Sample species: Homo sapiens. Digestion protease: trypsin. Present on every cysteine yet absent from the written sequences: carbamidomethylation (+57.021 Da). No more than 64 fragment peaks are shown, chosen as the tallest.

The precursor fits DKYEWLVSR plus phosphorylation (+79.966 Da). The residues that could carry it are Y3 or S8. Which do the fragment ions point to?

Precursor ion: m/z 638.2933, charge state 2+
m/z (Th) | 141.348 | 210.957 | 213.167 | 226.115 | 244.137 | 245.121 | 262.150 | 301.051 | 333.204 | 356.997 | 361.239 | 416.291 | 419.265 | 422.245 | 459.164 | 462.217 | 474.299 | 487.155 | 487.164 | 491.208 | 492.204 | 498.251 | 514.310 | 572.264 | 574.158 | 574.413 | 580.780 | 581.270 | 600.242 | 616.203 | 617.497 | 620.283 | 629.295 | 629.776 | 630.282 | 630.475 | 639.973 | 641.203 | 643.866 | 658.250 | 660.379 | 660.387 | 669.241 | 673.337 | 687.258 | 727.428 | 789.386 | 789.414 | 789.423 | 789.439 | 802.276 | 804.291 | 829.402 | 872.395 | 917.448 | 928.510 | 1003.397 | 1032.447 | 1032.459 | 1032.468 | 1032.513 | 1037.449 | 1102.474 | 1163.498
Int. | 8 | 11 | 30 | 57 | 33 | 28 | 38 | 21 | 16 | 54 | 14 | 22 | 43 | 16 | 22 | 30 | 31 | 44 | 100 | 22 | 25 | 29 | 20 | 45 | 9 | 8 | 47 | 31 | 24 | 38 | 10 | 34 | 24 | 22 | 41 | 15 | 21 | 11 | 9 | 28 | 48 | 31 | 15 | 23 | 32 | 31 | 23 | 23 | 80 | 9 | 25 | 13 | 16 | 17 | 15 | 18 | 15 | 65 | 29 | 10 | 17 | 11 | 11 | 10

Position of the modification: Y3. Written out: DKY[+79.9663]EWLVSR. The ion evidence from b3 at 487.155, y5 at 660.379 and y6 at 789.423 matches a modified Y3 and not a modification on S8.

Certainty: 99%
What each peak is:
y6	789.42
b2-H2O	226.12
y5	660.38
y8++	580.78
y8-NH3++	572.26
b3	487.16
b4	616.20
y2	262.15
y2-H2O	244.14
y4	474.30
y7	1032.46
y2-NH3	245.12
b5	802.28
prec-NH3++	629.78
a3	459.16